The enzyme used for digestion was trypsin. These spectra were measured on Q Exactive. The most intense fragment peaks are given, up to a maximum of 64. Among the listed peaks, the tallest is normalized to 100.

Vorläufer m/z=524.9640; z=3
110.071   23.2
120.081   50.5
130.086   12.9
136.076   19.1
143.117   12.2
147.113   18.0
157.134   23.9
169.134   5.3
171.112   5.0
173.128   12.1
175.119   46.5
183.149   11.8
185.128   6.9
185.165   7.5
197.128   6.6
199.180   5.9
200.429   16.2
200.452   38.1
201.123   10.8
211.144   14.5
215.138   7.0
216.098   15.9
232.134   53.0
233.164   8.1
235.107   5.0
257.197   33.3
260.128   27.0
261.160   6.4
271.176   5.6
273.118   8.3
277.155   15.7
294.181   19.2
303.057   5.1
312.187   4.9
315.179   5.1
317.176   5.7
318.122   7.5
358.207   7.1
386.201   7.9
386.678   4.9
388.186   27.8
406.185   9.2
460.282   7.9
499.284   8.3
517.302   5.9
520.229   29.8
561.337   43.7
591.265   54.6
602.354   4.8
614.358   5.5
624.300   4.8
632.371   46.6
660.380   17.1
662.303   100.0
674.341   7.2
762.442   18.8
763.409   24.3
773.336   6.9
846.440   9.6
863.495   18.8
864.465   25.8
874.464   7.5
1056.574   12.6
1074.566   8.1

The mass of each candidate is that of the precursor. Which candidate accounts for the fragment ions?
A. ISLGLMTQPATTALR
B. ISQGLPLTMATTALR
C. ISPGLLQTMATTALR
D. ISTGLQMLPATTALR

B, ISQGLPLTMATTALR. Number of matched b and y ions: 5 for A, 9 for B, 7 for C and 5 for D.

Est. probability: 0.99
Fragment assignments: y1 175.119, y4 460.282, y5 561.337, y6 632.371, y7 763.409, y8 864.465, b2 201.123, b4 386.201, b5 499.284, y2-NH3 271.176, y6-H2O 614.358, y8-H2O 846.440, y10-H2O 1056.574, a2 173.128, a4 358.207, int. SQG 273.118